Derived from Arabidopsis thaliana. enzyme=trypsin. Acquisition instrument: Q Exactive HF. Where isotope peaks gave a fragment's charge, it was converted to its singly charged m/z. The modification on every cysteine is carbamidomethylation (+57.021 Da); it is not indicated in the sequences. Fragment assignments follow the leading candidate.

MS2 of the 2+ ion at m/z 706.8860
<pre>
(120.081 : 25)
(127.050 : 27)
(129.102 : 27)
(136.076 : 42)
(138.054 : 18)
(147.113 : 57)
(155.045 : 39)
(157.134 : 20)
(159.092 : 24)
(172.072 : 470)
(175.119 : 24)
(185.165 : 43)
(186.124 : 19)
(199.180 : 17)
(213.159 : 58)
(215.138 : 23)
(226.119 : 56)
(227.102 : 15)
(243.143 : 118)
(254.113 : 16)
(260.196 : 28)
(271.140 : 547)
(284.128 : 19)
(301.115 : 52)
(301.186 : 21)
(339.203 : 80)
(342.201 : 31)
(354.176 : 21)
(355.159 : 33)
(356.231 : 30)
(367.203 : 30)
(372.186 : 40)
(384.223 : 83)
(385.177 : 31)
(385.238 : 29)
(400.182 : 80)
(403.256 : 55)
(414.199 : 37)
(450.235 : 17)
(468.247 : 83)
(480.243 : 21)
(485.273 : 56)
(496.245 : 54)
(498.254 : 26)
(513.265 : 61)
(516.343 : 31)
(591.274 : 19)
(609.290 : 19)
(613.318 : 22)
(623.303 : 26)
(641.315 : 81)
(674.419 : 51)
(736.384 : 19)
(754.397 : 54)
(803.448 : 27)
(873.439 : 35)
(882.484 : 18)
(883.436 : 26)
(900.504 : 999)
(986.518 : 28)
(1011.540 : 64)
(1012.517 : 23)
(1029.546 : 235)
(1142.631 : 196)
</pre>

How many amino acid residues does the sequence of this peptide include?
Residues: 13.

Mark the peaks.
900.504 = y8 | 271.140 = b3 | 172.072 = b2 | 1029.546 = y9 | 1142.631 = y10 | 243.143 = a3 | 384.223 = b4 | 641.315 = internal PEGTIE(+14.02) | 1011.540 = y9-H2O | 513.265 = b5 | 213.159 = internal VL | 147.113 = y1 | 485.273 = a5 | 403.256 = y3 | 496.245 = b5-NH3 | 185.165 = internal VL-CO | 155.045 = b2-NH3 | 516.343 = y4 | 342.201 = internal VLE | 356.231 = a4 | 367.203 = b4-NH3 | 260.196 = y2 | 803.448 = y7 | 129.102 = y1-H2O | 498.254 = internal PEGTI | 215.138 = internal TI | 1012.517 = y9-NH3 | 882.484 = y8-H2O | 254.113 = b3-NH3 | 227.102 = internal EP

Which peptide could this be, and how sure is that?
GNVLEPEGTIE(+14.02)IK
Confidence in the match: 90%

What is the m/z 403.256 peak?
It is y3 at m/z 403.256: the last 3 residues (EIK), charge 1+.